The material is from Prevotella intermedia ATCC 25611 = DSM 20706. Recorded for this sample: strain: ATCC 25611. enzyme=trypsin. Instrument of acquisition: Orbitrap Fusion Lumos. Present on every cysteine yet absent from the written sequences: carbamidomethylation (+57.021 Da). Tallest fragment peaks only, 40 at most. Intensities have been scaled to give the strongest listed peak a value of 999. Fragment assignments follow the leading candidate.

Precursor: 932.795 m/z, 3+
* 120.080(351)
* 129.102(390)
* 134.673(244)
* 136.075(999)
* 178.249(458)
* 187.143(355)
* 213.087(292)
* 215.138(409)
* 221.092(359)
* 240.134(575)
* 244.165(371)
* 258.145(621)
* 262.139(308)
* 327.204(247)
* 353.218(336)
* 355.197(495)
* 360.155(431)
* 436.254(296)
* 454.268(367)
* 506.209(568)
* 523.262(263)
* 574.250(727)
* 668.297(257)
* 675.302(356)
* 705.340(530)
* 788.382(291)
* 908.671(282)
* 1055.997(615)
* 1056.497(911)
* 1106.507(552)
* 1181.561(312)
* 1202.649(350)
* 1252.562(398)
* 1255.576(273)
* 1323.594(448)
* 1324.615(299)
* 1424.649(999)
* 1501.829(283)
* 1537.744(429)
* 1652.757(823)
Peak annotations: y2 (262.139), y4 (506.209), y6 (705.340), y10 (1252.562), y11 (1323.594), y12 (1424.649), y13 (1537.744), y14 (1652.757), y18++ (1055.997), y19++ (1106.507), b3 (258.145), b3-H2O (240.134), b4-H2O (353.218), b5-H2O (454.268), a2 (129.102), int. TL-CO (187.143), int. PD (213.087), int. TL (215.138), int. PDF (360.155), int. PDFVD (574.250), Imm-F (120.080), y18++ isotope (1056.497)
Candidate: VGTLTLTPDFVDITAEW(+31.99)SIAKDEDK
Match confidence: 0.35